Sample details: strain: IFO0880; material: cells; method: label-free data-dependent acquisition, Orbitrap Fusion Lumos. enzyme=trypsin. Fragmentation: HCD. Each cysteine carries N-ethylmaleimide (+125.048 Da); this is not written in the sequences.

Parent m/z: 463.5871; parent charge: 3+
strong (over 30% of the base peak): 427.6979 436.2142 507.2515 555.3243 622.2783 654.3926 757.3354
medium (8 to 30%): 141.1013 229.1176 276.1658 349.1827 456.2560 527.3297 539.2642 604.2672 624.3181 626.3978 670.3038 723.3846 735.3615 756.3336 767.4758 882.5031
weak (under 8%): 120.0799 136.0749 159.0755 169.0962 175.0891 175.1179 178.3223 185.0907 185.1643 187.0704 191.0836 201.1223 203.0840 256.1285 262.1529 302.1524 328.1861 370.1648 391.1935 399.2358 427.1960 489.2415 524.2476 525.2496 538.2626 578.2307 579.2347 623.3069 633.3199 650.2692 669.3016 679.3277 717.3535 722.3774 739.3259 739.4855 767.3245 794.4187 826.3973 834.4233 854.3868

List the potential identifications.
{"RIEGVVIDASSSR": "confident, 99%"}

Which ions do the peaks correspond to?
159.0755 is int AS; 175.1179 is y1; 187.0704 is int EG; 201.1223 is int ID-CO; 229.1176 is int ID; 262.1529 is y2; 328.1861 is int VID; 349.1827 is y3; 399.2358 is b3; 436.2142 is y4; 456.2560 is b4; 489.2415 is y5-H2O; 507.2515 is y5; 527.3297 is a5; 555.3243 is b5; 604.2672 is y6-H2O; 622.2783 is y6; 626.3978 is a6; 654.3926 is b6; 717.3535 is y7-H2O; 735.3615 is y7; 739.4855 is a7; 767.4758 is b7; 834.4233 is y8; 882.5031 is b8
Probably mixed in: APSMFDTR/2 at m/z 462.72, with 169.0962 is b2; 256.1285 is b3; 276.1658 is y2; 391.1935 is y3; 538.2626 is y4; 669.3016 is y5; 756.3336 is y6